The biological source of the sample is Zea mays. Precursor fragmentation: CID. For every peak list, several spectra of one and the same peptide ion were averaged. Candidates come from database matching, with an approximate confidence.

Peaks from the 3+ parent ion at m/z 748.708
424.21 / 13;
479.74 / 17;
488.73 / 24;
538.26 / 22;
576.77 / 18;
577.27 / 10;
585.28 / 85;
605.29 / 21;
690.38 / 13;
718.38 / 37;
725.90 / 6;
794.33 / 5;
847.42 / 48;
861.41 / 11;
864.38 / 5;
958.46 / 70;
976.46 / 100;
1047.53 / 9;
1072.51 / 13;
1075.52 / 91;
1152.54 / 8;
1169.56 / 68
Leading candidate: RIDGYIEEVPNPIWDYHK
Certainty: fairly confident, 90%
Elemental formula: C104H150N26O30
Calculated mass: 2243.1011 Da
Explained intensity: 98%
Residues the ladder does not order: R1-Y5, I13-K18
Assignments:
976.46  b8
1075.52  b9
585.28  y9 2+
958.46  y7
1169.56  y9
847.42  b7
718.38  b6
488.73  b8 2+
538.26  b9 2+
605.29  b5
576.77  y9-NH3 2+
479.74  y7 2+
690.38  a6
424.21  b7 2+
1072.51  y8
861.41  y6
577.27  y9-NH3 2+ iso1
1047.53  a9
1152.54  y9-NH3